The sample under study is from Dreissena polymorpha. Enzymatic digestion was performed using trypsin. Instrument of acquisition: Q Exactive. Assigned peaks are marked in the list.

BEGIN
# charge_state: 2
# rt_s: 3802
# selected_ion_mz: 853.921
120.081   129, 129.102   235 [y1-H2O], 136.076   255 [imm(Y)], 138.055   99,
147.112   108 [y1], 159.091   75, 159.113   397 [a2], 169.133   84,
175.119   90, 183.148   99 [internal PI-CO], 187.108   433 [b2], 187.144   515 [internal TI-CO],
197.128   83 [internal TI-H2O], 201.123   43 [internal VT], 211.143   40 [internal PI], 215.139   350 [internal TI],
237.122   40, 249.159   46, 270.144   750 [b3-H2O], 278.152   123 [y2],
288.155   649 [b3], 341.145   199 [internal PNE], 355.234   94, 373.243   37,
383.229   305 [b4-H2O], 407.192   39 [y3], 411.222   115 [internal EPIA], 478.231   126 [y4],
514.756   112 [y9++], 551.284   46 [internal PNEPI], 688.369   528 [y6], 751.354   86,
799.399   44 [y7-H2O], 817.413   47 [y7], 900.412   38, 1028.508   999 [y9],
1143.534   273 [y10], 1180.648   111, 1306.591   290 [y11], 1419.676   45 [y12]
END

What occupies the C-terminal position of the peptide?
K, that is, lysine.

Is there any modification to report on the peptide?
No modification to report.

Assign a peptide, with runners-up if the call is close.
{"SVTIYDPNEPIAEMK": "high"}

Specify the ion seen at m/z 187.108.
m/z 187.108 is labelled b2, which refers to the first 2 residues (SV), charge 1+.

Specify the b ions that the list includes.
b2 and b3.

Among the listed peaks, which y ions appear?
y1, y2, y3, y4, y6, y7, y9, y10, y11 and y12.